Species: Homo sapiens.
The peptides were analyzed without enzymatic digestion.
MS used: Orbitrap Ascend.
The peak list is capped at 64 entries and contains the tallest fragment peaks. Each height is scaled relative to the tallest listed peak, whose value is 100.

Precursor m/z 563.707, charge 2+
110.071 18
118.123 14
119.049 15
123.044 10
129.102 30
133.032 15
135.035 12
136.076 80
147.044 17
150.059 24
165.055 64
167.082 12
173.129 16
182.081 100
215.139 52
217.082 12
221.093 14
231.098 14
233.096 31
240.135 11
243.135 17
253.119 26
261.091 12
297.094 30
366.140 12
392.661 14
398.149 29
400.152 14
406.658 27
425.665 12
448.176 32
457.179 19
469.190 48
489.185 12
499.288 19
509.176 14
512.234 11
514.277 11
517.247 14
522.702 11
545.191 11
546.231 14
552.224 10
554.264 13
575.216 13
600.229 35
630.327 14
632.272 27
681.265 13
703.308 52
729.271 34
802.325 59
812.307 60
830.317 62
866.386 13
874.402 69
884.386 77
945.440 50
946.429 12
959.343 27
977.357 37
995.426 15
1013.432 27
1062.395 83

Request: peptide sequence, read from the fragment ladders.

The neutral mass is 1125.399 Da for the 2+ precursor at m/z 563.707.

b ions in order from the N-terminus, measured from a proton (1.007):
b2 261.091: +260.084 = a gap consistent with E + M
b3 398.149: +137.058 = H
b4 469.190: +71.041 = A
b5 600.229: +131.039 = M
b6 729.271: +129.042 = E
b7 830.317: +101.046 = T
b8 977.357: +147.040 = M(+15.99)
Mass difference, last b ion to MH+ minus H2O: 131.04 = M

Result: [260.084 Da]HAMETM[+15.9949]M, incomplete where a mass is shown.

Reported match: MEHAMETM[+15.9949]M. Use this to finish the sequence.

The gap of 260.084 is ME, calculated 260.083.
The peptide's calculated mass is 1125.396 Da.

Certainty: very strong, 98%
Matched peaks: 150.059: y1; 297.094: y2; 261.091: b2; 398.149: b3; 469.190: b4; 600.229: b5; 729.271: b6; 830.317: b7; 977.357: b8; 489.185: b8(2+); 509.176: y4-H2O; 812.307: b7-H2O; 406.658: b7-H2O(2+); 959.343: b8-H2O; 233.096: a2; 802.325: a7; 110.071: H immonium